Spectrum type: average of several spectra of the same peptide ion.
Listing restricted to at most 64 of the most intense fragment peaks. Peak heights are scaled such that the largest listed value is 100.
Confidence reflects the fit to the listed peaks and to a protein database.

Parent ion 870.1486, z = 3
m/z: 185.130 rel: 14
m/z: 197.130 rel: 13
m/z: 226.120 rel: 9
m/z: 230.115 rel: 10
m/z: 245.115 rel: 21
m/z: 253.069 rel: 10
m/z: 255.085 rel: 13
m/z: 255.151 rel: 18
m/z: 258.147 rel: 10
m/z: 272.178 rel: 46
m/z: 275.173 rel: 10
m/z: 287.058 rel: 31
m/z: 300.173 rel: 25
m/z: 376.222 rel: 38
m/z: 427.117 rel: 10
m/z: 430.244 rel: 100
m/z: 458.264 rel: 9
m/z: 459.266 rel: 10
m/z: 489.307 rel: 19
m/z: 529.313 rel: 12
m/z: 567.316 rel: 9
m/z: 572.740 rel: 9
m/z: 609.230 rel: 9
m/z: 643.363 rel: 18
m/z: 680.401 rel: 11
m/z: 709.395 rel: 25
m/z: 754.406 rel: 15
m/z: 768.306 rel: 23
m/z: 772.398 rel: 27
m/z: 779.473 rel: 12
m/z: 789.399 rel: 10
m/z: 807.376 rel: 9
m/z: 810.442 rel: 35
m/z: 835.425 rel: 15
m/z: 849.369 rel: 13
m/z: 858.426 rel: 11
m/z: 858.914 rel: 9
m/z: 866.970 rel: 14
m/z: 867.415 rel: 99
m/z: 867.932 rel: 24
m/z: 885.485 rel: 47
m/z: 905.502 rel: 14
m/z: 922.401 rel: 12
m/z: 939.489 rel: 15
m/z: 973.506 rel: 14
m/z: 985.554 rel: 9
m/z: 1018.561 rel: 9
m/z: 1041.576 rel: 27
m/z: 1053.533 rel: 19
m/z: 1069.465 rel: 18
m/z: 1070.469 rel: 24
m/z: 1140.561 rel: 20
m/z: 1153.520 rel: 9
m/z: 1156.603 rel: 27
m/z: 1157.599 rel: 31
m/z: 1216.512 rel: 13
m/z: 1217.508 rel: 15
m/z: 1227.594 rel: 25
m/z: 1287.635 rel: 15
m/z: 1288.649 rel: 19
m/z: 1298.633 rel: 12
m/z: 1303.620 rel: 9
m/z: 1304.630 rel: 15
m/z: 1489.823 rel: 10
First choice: ITVVPILRAGLGMMDGVLENVPSAR
Confidence in the match: 0.90
Elemental formula: C114H198N32O33S2; Calculated mass: 2607.4240 Da; Matched intensity: 27%; Organism: Escherichia coli; Order taken from the database: I1-M13, G16-V17, P22-R25
Marked peaks: {"b2-H2O": 197.13, "y4": 430.24, "y5": 529.31, "y6": 643.36, "y7": 772.40, "y8": 885.49, "y10": 1041.58, "y11": 1156.60, "y11 isotope": 1157.60, "y12": 1287.64, "y12 isotope": 1288.65}

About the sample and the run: The sample was sourced from Escherichia coli. Dissociation method: HCD.